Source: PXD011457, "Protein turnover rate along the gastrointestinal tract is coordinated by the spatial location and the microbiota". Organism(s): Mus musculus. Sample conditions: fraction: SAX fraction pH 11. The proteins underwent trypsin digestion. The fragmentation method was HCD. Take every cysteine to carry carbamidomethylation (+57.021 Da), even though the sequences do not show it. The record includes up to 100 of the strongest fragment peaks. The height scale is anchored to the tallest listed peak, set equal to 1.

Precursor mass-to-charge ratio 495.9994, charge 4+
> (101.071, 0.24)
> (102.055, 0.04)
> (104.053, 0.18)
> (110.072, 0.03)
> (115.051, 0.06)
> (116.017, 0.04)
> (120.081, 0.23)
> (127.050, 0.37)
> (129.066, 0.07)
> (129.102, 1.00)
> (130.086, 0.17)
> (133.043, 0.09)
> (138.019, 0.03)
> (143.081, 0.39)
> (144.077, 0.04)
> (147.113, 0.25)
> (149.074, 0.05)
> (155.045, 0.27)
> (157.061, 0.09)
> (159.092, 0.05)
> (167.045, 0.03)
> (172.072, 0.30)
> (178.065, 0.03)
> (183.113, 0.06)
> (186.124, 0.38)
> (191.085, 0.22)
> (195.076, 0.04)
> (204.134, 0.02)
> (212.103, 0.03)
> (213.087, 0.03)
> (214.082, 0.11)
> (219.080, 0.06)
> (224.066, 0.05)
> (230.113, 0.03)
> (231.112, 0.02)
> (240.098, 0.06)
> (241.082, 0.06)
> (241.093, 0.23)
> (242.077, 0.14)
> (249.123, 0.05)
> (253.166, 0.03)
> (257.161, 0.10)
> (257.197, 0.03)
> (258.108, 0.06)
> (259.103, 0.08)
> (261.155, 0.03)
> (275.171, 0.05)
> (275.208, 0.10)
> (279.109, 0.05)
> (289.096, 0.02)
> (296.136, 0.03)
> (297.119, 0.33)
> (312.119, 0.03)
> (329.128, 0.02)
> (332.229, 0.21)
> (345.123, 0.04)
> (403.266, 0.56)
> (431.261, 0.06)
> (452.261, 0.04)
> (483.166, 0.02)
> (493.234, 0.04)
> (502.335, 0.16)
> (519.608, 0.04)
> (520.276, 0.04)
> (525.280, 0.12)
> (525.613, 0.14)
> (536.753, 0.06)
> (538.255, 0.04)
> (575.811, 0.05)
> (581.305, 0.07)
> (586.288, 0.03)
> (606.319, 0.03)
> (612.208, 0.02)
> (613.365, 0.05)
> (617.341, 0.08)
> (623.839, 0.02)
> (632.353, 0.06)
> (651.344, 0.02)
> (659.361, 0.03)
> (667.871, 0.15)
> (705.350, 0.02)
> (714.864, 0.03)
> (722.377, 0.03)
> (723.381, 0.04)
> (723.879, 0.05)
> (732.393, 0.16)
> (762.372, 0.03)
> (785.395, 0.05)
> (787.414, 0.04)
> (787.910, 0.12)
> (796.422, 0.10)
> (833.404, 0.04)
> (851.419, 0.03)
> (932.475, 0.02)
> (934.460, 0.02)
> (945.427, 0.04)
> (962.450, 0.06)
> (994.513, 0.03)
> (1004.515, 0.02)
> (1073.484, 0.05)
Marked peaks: y1-H2O = 129.10, y4 = 403.27, b2 = 172.07, b2-NH3 = 155.05, y1 = 147.11, imm Q = 101.07, b3-H2O = 241.09, imm F = 120.08, y3 = 332.23, imm M = 104.05, y1-NH3 = 130.09, y13^2+ = 732.39, y5 = 502.34, y12^2+ = 667.87, b3-NH3 = 242.08, y14-NH3^2+ = 787.91, y14^2+ = 796.42, int AGK = 257.16, y2 = 275.21, imm C(cam) = 133.04, b3 = 259.10, y11^2+ = 632.35, y6-NH3 = 613.37, y10^2+ = 575.81, y13-NH3^2+ = 723.88, y13-H2O^2+ = 723.38, imm E = 102.06, a2 = 144.08, y14-H2O^2+ = 787.41, y2-H2O = 257.20, y9 = 994.51, y12-NH3^2+ = 659.36, y11-NH3^2+ = 623.84
First choice: GNSMQEALRFGCQVAGKK [99%]
Mods: only the fixed ones | Precursor error: +0.8 ppm | Intensity explained: 54%